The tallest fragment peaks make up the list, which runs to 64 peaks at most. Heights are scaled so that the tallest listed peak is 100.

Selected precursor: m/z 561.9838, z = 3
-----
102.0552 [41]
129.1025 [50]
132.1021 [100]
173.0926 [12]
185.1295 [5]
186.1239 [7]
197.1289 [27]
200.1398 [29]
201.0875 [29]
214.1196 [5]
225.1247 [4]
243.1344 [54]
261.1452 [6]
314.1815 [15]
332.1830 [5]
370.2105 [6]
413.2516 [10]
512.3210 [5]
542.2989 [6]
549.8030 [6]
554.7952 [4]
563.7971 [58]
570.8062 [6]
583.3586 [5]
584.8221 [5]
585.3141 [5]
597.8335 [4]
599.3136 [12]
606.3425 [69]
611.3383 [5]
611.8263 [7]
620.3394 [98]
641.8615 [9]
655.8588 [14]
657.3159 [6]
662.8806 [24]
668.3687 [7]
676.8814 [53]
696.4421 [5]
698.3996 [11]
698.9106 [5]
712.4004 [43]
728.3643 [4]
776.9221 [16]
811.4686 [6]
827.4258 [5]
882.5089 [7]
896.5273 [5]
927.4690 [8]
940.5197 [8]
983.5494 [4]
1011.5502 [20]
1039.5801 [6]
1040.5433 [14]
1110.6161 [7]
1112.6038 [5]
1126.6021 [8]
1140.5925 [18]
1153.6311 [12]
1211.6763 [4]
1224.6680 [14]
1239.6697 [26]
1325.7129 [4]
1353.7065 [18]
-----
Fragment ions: y_1 = 132.10; y_2 = 261.15; y_3 = 332.18; b_2 = 200.14; b_3 = 314.18; b_4 = 413.25; b_5 = 542.30; b_6 = 657.32; b_7 = 728.36; b_10(2+) = 563.80; b_11 = 1239.67; b_11(2+) = 620.34; b_12(2+) = 676.88; b_13(2+) = 712.40; b_14(2+) = 776.92; y_2-18 = 243.13; b_10-18(2+) = 554.80; b_11-18(2+) = 611.34; b_11-17(2+) = 611.83; b_12-17(2+) = 668.37; a_11 = 1211.68; AE-28 internal = 173.09; AI internal = 185.13; NV-28 internal = 186.12; AE internal = 201.09; NV internal = 214.12; IREL internal = 512.32; imm E = 102.06
Interpretation: AKNVEDAIRELIAEI 99%
PTMs: none
Formula: C73H126N20O25
Calculated monoisotopic mass: 1682.9203 Da
Precursor mass error: +5.5 ppm
Explained intensity: 60%
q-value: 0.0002
From protein: Triosephosphate isomerase (tpiA, Q6LZE2)
Position in protein: 159-173
Taxon: Methanococcus maripaludis
Measured neutral mass: 1682.930 Da

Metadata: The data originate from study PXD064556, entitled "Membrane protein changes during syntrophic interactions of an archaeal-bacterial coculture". Species in the dataset: Nitratidesulfovibrio vulgaris str. Hildenborough and Methanococcus maripaludis S2. Conditions of this sample: treatment: monoculture; material: whole cells; medium: CCMA medium, anaerobic, 37 °C; time: stationary phase. Enzymatic digestion was performed using trypsin. The spectra come from Orbitrap Exploris 480, and fragmentation was by HCD.